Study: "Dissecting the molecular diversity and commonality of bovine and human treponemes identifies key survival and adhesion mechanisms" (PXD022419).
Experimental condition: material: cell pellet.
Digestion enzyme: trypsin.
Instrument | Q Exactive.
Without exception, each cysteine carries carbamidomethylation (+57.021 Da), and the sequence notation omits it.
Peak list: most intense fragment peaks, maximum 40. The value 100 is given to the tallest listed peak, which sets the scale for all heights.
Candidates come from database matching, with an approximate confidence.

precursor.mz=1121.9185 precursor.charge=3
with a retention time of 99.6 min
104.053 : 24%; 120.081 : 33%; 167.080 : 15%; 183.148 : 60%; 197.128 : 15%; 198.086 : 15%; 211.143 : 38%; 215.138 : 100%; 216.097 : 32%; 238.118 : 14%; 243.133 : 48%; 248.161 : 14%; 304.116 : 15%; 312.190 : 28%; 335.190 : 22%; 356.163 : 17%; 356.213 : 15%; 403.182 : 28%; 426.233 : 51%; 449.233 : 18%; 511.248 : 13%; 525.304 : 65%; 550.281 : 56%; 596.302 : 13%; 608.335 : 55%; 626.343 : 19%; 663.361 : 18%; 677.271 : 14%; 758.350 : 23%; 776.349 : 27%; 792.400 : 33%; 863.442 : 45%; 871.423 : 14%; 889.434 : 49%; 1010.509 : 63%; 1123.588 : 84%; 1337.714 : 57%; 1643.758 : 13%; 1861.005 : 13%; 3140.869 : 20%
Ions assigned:
248.161	y2
335.190	y3
449.233	y4
550.281	y5
663.361	y6
792.400	y7
863.442	y8
1010.509	y9
1123.588	y10
1337.714	y12
243.133	b2
677.271	b6
776.349	b7
889.434	b8
356.163	b3-H2O
758.350	b7-H2O
871.423	b8-H2O
215.138	a2
183.148	internal LP-CO
198.086	internal QS-H2O
211.143	internal LP
216.097	internal QS
312.190	internal PLT
403.182	internal SSEV
426.233	internal QSLP
525.304	internal PLTNV
626.343	internal PLTNVT
104.053	Imm-M
120.081	Imm-F
Ranking:
1. ELMSSEVLIGDQSLPLTNVTILFAEITNSTK, probable
PTMs: none
Chemical formula: C148H247N35O51S
Calculated monoisotopic mass: 3362.7531 Da
Error: -5.8 ppm
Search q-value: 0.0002
Protein: Guanylate cyclase domain-containing protein (HMPREF9195_01985, A0AA87TE43)
Precursor neutral mass: 3362.734 Da